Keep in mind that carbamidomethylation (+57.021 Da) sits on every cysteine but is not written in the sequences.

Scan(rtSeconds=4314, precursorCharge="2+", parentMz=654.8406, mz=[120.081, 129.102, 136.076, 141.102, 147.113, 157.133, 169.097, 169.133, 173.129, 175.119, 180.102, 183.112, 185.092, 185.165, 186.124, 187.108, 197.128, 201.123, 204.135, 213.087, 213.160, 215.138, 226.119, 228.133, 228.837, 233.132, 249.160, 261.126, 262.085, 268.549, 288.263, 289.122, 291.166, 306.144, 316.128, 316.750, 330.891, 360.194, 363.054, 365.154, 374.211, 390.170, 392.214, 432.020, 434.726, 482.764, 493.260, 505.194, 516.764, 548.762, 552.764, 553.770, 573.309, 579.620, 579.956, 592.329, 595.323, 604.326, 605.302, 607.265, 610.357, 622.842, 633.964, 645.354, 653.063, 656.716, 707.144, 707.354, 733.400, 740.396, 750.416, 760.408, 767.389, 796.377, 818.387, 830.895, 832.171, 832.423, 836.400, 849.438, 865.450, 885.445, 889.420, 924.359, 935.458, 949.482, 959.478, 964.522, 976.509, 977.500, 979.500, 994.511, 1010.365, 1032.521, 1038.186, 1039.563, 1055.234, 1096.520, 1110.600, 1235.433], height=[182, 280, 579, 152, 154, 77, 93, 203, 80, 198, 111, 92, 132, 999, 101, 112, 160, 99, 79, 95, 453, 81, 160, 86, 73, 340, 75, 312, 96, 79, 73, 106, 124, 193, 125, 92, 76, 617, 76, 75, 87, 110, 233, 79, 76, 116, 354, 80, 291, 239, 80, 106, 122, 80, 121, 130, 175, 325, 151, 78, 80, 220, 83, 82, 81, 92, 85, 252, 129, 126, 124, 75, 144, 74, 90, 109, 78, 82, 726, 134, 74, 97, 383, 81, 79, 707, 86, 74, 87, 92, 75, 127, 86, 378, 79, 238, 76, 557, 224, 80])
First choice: VIM[Oxidation]IEDVTTSGK
Certainty: very strong
Modifications: oxidation on M3; Chemical formula: C55H97N13O21S; Monoisotopic mass: 1307.6643 Da; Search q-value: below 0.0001
Matched peaks:
147.113 → y1 +K
204.135 → y2 +G
291.166 → y3 +S
392.214 → y4 +T
493.260 → y5 +T
592.329 → y6 +V
707.354 → y7 +D
836.400 → y8 +E
949.482 → y9 +I
1096.520 → y10 +M[Oxidation]
548.762 → y10++
605.302 → y11++ +I
213.160 → b2 +VI
360.194 → b3 +M[Oxidation]
129.102 → y1-H2O
186.124 → y2-H2O
187.108 → y2-NH3
818.387 → y8-H2O
1032.521 → y10-CH4SO
516.764 → y10-CH4SO++
573.309 → y11-CH4SO++
185.165 → a2
622.842 → prec-CH4SO++
374.211 → internal IM[Oxidation]I
390.170 → internal M[Oxidation]IE
505.194 → internal M[Oxidation]IED

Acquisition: Recorded for this sample: organism: human gut microbiota; material: fecal microbes (stool). The protease used was trypsin. Fragmentation was carried out by HCD, with Orbitrap Fusion as the instrument.